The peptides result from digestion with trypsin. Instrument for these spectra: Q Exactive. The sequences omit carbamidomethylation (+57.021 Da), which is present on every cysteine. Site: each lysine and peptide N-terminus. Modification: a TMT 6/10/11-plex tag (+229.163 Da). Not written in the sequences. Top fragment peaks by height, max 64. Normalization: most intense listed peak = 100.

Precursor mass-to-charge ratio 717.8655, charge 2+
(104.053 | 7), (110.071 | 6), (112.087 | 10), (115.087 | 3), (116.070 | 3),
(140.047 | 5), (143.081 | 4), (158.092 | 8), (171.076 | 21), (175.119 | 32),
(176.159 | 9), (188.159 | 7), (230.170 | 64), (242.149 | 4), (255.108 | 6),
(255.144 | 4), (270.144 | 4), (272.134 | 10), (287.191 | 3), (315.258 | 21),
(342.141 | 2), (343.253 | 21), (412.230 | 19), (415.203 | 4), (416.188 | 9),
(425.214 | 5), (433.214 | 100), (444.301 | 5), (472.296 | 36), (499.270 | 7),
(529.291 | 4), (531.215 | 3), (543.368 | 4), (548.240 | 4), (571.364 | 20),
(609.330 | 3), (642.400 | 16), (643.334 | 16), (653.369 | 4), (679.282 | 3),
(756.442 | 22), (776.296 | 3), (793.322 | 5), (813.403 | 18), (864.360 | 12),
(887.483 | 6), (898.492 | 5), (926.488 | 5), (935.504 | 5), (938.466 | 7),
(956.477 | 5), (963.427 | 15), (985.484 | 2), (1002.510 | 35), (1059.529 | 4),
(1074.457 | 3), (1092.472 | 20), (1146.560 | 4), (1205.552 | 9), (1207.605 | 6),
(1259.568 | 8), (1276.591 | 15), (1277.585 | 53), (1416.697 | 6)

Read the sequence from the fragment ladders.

Since the precursor at m/z 717.8655 has charge 2+, its neutral mass is 1433.716 Da.

y ions: C-terminus first, starting mass water plus a proton (19.018):
y1 175.119: +156.101 = R
y? 433.214: +258.095 = maybe E + E
y? 548.240: +115.026 = D
y? 679.282: +131.042 = M
y? 793.322: +114.040 = N
y? 864.360: +71.038 = A
y? 963.427: +99.067 = V
y? 1092.472: +129.045 = E
Last y ion to whole peptide (MH+): 342.25 = L/I with the terminal +229.16

With a proton (1.007) as the starting point, the b ladder from the N-terminus reads:
b1 343.253: +342.246 = L/I with the terminal +229.16
b2 472.296: +129.043 = E
b3 571.364: +99.068 = V
b4 642.400: +71.036 = A
b5 756.442: +114.042 = N
b6 887.483: +131.041 = M
b7 1002.510: +115.027 = D
b8 1059.529: +57.019 = G
b9 1146.560: +87.031 = S
Difference between MH+ less water and the last b ion: 270.15 = possibly N + R

From b 1146.560, y 175.119 and the neutral mass: 114.05 = N

Matched peptide: IEVANMDGSNR. Calculated mass: 1433.714 Da. The masses do not tell L from I, so that choice is not read from the ladders.

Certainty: secure, 99%
Ion assignments: M immonium = 104.05 | R-NH3 immonium = 112.09 | y1-NH3 = 158.09 | y1 = 175.12 | cleaved tag = 230.17 | y2-NH3 = 272.13 | a1 = 315.26 | b1 = 343.25 | y4-H2O = 415.20 | y4-NH3 = 416.19 | y4 = 433.21 | a2 = 444.30 | b2 = 472.30 | y5-NH3 = 531.22 | a3 = 543.37 | y5 = 548.24 | b3 = 571.36 | b4 = 642.40 | y6 = 679.28 | b5 = 756.44 | y7-NH3 = 776.30 | y7 = 793.32 | y8 = 864.36 | b6 = 887.48 | y9 = 963.43 | b7-NH3 = 985.48 | b7 = 1002.51 | b8 = 1059.53 | y10-H2O = 1074.46 | y10 = 1092.47 | b9 = 1146.56